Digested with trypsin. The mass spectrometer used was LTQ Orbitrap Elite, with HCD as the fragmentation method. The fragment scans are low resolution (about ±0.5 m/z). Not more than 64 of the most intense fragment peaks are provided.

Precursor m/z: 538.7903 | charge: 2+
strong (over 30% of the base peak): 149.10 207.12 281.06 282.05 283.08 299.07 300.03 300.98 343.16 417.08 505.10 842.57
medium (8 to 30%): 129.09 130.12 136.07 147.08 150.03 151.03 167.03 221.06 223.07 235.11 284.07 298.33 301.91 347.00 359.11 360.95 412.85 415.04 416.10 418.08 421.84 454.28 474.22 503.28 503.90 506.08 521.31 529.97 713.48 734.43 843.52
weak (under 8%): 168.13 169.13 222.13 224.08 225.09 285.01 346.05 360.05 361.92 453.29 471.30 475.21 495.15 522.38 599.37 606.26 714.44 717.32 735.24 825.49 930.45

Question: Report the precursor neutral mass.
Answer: A neutral mass of 1075.566 Da follows from (m/z − 1.00728) × 2.

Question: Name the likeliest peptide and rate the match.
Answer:
#1 AYENKQPVK, 99%

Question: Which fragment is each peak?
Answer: 129.09 y(1)-H2O, 136.07 Y immonium, 147.08 y(1), 207.12 a(2), 235.11 b(2), 343.16 y(3), 346.05 b(3)-H2O, 421.84 y(7)^2, 453.29 y(4)-H2O, 454.28 y(4)-NH3, 471.30 y(4), 503.28 y(8)^2, 529.97 p-H2O^2, 599.37 y(5), 606.26 b(5), 713.48 y(6), 714.44 y(6) 13C, 717.32 b(6)-NH3, 734.43 b(6), 735.24 b(6) 13C, 825.49 y(7)-NH3, 842.57 y(7), 843.52 y(7) 13C, 930.45 b(8)